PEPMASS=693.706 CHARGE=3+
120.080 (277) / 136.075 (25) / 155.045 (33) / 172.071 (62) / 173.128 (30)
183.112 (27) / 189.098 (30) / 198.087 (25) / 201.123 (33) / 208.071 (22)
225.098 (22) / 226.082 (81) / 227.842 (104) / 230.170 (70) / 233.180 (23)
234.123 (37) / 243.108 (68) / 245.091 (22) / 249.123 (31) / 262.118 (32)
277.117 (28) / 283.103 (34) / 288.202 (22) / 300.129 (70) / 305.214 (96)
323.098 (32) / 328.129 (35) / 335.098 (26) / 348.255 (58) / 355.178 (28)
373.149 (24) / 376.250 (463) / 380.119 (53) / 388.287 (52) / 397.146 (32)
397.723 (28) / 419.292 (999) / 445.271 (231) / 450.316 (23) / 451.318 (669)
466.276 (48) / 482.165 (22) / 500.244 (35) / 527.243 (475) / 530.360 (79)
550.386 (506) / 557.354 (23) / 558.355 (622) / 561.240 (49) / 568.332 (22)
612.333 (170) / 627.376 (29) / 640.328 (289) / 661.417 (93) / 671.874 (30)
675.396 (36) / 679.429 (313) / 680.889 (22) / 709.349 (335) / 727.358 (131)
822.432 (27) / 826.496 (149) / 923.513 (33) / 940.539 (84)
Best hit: [+304.2071]-AC[+47.9847]ISIGNQNFEVK[+304.2071] [high]
Modifications: a TMTpro tag on the N-terminus, trioxidation on C2 and a TMTpro tag on K13
Explained intensity: 60%
Order not shown by the fragments: I5-Q8
Labelled peaks: 451.318 is y1; 550.386 is y2; 527.243 is b2; 376.250 is b1; 709.349 is b4-H2O; 679.429 is y3; 640.328 is b3; 120.080 is F immonium; 612.333 is a3; 826.496 is y4; 727.358 is b4; 305.214 is intact tag; 661.417 is y3-H2O; 940.539 is y5; 300.129 is internal-GNQ; 243.108 is internal-NQ; 172.071 is internal-GN; 348.255 is a1; 234.123 is internal-NF-CO; 201.123 is internal-IS; 923.513 is y5-NH3; 262.118 is internal-NF; 249.123 is internal-FE-CO; 173.128 is internal-IS-CO; 277.117 is internal-FE; 183.112 is internal-IS-H2O; 822.432 is b5-H2O

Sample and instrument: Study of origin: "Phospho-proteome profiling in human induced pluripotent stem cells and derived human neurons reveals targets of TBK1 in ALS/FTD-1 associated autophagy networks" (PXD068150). Taxonomy: Homo sapiens. Conditions of this sample: method: TMTpro 18-plex, Orbitrap HCD MS2. Enzymatic digestion was performed using trypsin. Fragmentation = HCD.